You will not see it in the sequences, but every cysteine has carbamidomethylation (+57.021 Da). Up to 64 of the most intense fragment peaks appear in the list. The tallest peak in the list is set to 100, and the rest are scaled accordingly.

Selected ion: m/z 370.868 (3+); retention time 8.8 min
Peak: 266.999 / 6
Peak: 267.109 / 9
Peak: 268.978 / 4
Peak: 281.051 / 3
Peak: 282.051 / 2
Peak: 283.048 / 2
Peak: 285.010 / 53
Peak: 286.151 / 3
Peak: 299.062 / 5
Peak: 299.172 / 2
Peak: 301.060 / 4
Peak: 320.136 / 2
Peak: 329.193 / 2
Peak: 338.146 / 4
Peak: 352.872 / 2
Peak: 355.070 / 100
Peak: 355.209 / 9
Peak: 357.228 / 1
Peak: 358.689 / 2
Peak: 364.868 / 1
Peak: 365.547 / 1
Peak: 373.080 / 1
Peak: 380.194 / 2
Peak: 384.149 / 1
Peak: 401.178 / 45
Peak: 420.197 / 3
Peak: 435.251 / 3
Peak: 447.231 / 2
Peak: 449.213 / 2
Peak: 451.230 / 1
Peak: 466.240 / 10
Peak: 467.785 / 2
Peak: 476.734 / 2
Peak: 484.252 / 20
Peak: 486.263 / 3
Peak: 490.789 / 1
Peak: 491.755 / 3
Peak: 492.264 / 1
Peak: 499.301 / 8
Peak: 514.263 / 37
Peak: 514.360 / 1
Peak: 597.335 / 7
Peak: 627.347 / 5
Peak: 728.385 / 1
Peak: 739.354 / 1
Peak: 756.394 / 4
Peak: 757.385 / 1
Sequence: REDLIEHAK
Conf.: 0.99
Modifications: none
Elemental formula: C47H79N15O16
Theoretical neutral mass: 1109.5829 Da
Explained intensity: 40%
Cleavages seen: 6 of 8
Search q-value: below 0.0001
Source protein: Maltokinase (MXAN_3683, Q1D653)
Location: 286-294
Taxon: Myxococcus xanthus
Fragment ions: 355.21 y3 | 484.25 y4 | 597.34 y5 | 299.17 y5^2 | 286.15 b2 | 401.18 b3 | 514.26 b4 | 627.35 b5 | 756.39 b6 | 447.23 b7^2 | 466.24 y4-18 | 384.15 b3-17 | 364.87 prec-18^3 | 320.14 EHA-18 internal | 338.15 EHA internal | 380.19 IEH internal | 451.23 IEHA internal

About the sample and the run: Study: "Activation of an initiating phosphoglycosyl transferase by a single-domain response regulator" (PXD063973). Sample organism: Myxococcus xanthus DK 1622. Sample details: strain: DK1622 background; material: cells. Proteins were cut into peptides with trypsin. Instrument and fragmentation method: Orbitrap Exploris 480, HCD.